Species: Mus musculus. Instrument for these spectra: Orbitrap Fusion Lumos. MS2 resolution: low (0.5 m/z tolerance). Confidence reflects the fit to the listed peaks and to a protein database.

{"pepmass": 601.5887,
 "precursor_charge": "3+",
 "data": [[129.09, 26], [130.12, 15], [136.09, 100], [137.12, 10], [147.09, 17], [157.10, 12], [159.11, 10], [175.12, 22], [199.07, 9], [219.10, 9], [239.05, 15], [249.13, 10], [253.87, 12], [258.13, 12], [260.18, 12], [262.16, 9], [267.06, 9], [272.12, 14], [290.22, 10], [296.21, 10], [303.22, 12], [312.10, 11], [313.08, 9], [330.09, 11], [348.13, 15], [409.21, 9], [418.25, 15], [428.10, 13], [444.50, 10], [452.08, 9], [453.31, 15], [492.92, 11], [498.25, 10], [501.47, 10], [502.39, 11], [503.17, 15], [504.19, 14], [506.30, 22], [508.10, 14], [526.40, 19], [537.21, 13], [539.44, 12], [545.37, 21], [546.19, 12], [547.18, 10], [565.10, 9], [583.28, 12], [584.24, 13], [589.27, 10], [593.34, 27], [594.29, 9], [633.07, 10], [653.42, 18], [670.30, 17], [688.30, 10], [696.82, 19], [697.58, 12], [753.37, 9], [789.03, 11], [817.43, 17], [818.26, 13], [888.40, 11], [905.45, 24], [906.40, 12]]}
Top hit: AGS[+79.9663]DSFRPGEWDDRK [90%] / AGSDS[+79.9663]FRPGEWDDRK [5%]
PTMs: phosphorylation on S3
Formula: C73H108N23O29P
Theoretical neutral mass: 1801.7421 Da
Precursor error: +1.2 ppm
Share of listed intensity explained: 20%
Backbone bonds with an ion: 8 of 14
Protein match: Protein lifeguard 3 (Tmbim1, Q8BJZ3)
Location: 77-91
Protein's organism: Mus musculus
Neutral mass: 1801.744 Da
Stretches of unproven order: A1-G2, F6-P8, G9-D12
Marked peaks (first sequence): b_2 (129.09), y_1 (147.09), imm. W (159.11), b_3 (296.21), y_2 (303.22), y_3 (418.25), y_7 2+ (453.31), b_5 (498.25), y_10 2+ (653.42), y_11 2+ (696.82), y_7 (905.45), y_7 13C (906.40)